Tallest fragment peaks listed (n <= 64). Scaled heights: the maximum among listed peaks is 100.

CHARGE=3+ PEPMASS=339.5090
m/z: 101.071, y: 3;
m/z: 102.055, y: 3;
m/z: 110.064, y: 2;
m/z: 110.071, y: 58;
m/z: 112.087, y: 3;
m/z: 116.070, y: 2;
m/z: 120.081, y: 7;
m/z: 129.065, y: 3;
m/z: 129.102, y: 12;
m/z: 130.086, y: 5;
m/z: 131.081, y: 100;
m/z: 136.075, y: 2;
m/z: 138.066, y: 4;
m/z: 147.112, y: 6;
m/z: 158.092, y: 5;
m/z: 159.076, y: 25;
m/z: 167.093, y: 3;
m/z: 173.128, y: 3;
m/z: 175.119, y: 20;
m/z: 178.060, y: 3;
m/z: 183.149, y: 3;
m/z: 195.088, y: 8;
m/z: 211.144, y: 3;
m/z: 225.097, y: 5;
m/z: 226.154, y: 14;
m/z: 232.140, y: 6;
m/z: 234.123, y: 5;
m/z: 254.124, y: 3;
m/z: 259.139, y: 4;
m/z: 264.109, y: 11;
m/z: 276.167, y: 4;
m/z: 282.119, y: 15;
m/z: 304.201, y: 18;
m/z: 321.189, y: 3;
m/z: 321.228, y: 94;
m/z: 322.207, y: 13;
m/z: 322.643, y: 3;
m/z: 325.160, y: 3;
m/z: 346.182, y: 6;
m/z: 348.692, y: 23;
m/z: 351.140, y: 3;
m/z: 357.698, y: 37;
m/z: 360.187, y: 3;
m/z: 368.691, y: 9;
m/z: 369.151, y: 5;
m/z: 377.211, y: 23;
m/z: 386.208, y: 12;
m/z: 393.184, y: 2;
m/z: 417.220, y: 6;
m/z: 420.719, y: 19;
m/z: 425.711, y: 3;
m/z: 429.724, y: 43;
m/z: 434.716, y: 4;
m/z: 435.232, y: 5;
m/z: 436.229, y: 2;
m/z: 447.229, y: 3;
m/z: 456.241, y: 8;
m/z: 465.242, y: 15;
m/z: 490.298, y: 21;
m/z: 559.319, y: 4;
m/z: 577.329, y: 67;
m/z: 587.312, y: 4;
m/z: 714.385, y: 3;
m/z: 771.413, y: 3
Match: SASGHSITTR 99%
Theoretical neutral mass: 1015.5047 Da; Backbone bonds with an ion: 9 of 9; Source protein: Survival protein SurE-like phosphatase/nucleotidase domain-containing protein (AXG93_2931s1500, A0A176VVX2); Observed mass: 1015.505 Da; Order taken from the database: none
Ion assignments: imm(H) 110.071; imm(R-NH3) 112.087; a2 131.081; y1-NH3 158.092; b2 159.076; GH-CO internal 167.093; y1 175.119; GH internal 195.088; HS internal 225.097; y2-NH3 259.139; SGH-H2O internal 264.109; y2 276.167; SGH internal 282.119; y6-H2O^2+ 348.692; y6^2+ 357.698; y3-NH3 360.187; SGHS internal 369.151; y3 377.211; y7^2+ 386.208; y8-H2O^2+ 420.719; y8^2+ 429.724; y9-H2O^2+ 456.241; y9^2+ 465.242; y4 490.298; y5-H2O 559.319; y5 577.329; y6 714.385; y7 771.413

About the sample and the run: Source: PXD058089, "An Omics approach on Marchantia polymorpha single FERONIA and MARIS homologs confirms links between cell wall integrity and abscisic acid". The analysed material came from Marchantia polymorpha. Sample details: run type: fraction series; material: thallus with rhizoids; pooled conditions: Tak-1, Tak-2, Mpfer-1, Mpmri-1; extract: strong cation exchange fractionation; fraction: SCX fraction 8. The proteins had been digested by trypsin. Fragment spectra were generated by HCD and measured on Q Exactive Plus.